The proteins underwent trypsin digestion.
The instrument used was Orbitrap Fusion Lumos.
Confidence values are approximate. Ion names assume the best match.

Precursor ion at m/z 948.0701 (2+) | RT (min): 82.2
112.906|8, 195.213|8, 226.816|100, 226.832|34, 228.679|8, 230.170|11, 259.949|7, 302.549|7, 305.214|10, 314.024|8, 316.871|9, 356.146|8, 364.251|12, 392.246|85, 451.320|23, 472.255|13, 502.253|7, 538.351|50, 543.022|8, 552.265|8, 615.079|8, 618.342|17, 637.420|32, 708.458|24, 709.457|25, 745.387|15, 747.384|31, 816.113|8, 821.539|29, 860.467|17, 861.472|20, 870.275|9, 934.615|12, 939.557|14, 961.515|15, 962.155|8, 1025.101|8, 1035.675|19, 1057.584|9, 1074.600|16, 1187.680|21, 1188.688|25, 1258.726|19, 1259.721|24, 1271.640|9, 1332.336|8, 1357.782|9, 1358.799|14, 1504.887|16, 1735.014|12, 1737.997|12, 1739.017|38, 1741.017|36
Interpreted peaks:
mz,ion
451.32,y1 +K[TMTpro]
538.35,y2 +S
637.42,y3 +V
708.46,y4 +A
821.54,y5 +L
934.62,y6 +L
1035.68,y7 +T
392.25,b1 +[TMTpro]-S
618.34,b3 +PE
747.38,b4 +E
860.47,b5 +I
961.52,b6 +T
1074.60,b7 +L
1187.68,b8 +L
1258.73,b9 +A
1357.78,b10 +V
364.25,a1
939.56,parent-NH3++
356.15,int(PEE)
305.21,tag ion
1188.69,b8 iso1
1259.72,b9 iso1
Proposed sequence: [TMTpro]-SPEEITLLAVSK[TMTpro] 0.99
Elemental formula: C73[13C]14H149N15[15N]4O26; Precursor error: -0.8 ppm; Intensity explained: 51%; Backbone bonds with an ion: 10 of 11; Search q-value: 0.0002